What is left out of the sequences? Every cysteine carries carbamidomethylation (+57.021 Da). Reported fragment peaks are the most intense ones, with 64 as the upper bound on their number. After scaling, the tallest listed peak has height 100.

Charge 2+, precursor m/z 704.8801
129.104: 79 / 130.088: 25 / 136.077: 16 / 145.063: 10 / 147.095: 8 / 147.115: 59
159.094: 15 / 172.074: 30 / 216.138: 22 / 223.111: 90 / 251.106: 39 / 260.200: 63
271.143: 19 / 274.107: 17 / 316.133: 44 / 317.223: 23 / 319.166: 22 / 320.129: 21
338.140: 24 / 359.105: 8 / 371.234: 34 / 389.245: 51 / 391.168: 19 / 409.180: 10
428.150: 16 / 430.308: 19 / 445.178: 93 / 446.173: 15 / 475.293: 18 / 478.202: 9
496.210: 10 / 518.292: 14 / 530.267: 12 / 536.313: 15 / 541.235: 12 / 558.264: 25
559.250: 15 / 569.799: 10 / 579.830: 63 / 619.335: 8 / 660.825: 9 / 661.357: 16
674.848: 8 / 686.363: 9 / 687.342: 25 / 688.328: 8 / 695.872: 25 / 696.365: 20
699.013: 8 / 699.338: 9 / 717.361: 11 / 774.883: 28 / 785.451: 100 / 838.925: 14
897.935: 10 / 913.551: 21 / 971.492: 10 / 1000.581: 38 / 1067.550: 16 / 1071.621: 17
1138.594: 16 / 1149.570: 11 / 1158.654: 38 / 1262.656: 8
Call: SYSASKPEEIGLK
Estimated probability: 70%
Competing matches: SYSASKPEELGIK, 30%
The sequence fits with Ile and with Leu.
What each peak is under the best match: y1-18 129.10, y1-17 130.09, Y immonium 136.08, y1 147.12, SK internal 216.14, a2 223.11, b2 251.11, y2 260.20, y3 317.22, b3-18 320.13, b3 338.14, b4-18 391.17, b4 409.18, y4 430.31, b5-18 478.20, b5 496.21, y10^2 536.31, y11^2 579.83, y12^2 661.36, precursor-18^2 695.87, precursor-17^2 696.37, y7 785.45, y8 913.55, y9 1000.58, y10 1071.62, y11 1158.65

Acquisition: Recorded for this sample: material: bacterial cells; medium: meat simulation medium; time: exponential growth phase. The sample was digested using trypsin. The peptide ions were fragmented by HCD; the mass spectrometer was Q Exactive HF-X.